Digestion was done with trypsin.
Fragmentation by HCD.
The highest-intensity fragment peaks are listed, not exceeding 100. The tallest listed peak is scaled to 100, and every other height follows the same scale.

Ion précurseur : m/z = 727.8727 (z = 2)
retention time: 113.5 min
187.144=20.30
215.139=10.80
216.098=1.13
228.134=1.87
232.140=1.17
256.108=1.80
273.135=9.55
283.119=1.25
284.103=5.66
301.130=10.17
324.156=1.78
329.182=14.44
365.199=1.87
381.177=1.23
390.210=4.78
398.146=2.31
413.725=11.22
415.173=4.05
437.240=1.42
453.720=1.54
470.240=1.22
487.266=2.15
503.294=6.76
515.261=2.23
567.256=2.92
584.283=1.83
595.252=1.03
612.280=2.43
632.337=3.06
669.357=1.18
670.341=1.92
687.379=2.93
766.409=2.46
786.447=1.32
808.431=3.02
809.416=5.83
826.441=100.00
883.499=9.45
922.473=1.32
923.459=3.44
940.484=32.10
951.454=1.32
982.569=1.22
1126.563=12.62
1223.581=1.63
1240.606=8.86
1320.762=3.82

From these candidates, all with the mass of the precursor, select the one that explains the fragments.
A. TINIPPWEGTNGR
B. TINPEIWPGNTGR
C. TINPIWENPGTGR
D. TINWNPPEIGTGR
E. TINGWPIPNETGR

TINWNPPEIGTGR, candidate D. b and y ions matched in the spectrum: 5 for A, 6 for B, 8 for C, 13 for D and 5 for E.

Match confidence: firm
Assignments:
  187.144 a2
  215.139 b2
  216.098 internal GTG
  228.134 internal IN
  232.140 y2
  273.135 internal NW-CO
  301.130 internal NW
  324.156 internal PPE
  329.182 b3
  365.199 y7(2+)
  390.210 y4
  413.725 y8(2+)
  415.173 internal NWN
  437.240 internal PPEI
  487.266 a4
  503.294 y5
  515.261 b4
  612.280 b5-NH3
  632.337 y6
  808.431 y8-H2O
  809.416 y8-NH3
  826.441 y8
  922.473 y9-H2O
  923.459 y9-NH3
  940.484 y9
  1126.563 y10
  1223.581 y11-NH3
  1240.606 y11
Probably mixed in: GM(ox)SAVNTGKPIQVPVGGEVLGR/3 at m/z 728.06, with y7 687.379, y8 786.447, y9 883.499, y10 982.569, y13 1320.762